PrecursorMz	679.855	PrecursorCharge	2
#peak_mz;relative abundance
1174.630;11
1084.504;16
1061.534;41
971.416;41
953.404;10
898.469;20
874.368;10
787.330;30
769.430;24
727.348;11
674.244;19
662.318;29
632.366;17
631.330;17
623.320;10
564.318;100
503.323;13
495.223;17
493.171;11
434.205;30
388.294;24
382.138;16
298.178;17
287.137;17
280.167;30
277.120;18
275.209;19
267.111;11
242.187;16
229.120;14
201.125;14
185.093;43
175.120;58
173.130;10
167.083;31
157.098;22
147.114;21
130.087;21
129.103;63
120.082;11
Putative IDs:
1. PSIYEHEDIKK: secure
Mods: none; Intensity explained: 63%; Source protein: DNA replication licensing factor MCM4 (MCM4, P33991); Neutral mass: 1357.695 Da; Residues whose order the peaks leave open: none
Explained peaks: 147.114 = y1, 275.209 = y2, 388.294 = y3, 503.323 = y4, 632.366 = y5, 769.430 = y6, 898.469 = y7, 1061.534 = y8, 631.330 = y10²⁺, 185.093 = b2, 298.178 = b3, 727.348 = b6, 971.416 = b8, 1084.504 = b9, 129.103 = y1-H2O, 130.087 = y1-NH3, 167.083 = b2-H2O, 280.167 = b3-H2O, 953.404 = b8-H2O, 157.098 = a2, 173.130 = int SI-CO, 201.125 = int SI, 229.120 = int DI, 242.187 = int IK, 267.111 = int EH, 382.138 = int HED, 495.223 = int HEDI

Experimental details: Organism of origin: Homo sapiens. Frag. method: HCD.